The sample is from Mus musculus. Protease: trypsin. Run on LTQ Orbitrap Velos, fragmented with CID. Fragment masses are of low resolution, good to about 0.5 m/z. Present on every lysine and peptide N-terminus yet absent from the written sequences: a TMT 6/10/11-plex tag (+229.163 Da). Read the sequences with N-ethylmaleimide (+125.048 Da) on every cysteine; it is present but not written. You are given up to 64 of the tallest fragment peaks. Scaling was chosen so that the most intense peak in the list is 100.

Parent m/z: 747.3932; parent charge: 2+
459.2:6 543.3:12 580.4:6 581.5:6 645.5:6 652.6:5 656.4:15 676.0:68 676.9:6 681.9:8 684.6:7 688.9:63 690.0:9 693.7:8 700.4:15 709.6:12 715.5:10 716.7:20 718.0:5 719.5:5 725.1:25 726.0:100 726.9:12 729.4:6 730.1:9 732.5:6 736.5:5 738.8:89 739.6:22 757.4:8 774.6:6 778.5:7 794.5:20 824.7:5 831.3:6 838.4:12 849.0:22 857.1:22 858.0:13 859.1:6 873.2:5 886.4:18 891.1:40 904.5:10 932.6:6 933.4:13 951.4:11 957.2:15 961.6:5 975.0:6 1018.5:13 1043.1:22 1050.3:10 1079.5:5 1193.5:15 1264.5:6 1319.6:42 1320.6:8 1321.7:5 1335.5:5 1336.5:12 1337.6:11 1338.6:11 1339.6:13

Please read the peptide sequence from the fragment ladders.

Precursor: m/z 747.3932; charge: 2+; neutral mass: 1492.772 Da.

From the C-terminus, the y series, with water plus one proton (19.018) as its origin:
y(n) 838.4: +819.4 = an open gap
y(n) 951.4: +113.0 = L/I
y(n) 1079.5: +128.1 = Q
y(n) 1193.5: +114.0 = N
The gap from the last y ion to the whole peptide (MH+) is 300.3, which corresponds to A with the terminal +229.16

b-ion ladder, read starting at the N-terminus, from a single proton (1.007):
b(n) 543.3: +542.3 = an open gap
b(n) 656.4: +113.1 = L/I
b(n) 757.4: +101.0 = T
b(n) 904.5: +147.1 = F
b(n) 1018.5: +114.0 = N
b(n) 1319.6: +301.1 = a gap that could be D + W
Interval from the last b ion to the full peptide (MH+ less H2O): 156.2 = R

Partial sequence: ANQLTFN[301.1]R. L is written for L/I.

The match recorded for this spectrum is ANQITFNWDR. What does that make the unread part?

301.1: WD, 301.106 by calculation
Calculated mass 1492.763 Da; observed 1492.772 Da.

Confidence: almost certain, 99%
Matched peaks: 838.4 y6 | 951.4 y7 | 1079.5 y8 | 1193.5 y9 | 543.3 b3 | 656.4 b4 | 757.4 b5 | 904.5 b6 | 1018.5 b7 | 1319.6 b9 | 459.2 y3-NH3 | 719.5 y5-H2O | 933.4 y7-H2O | 886.4 b6-H2O | 729.4 a5 | 738.8 prec-H2O²⁺ | 1320.6 b9 iso1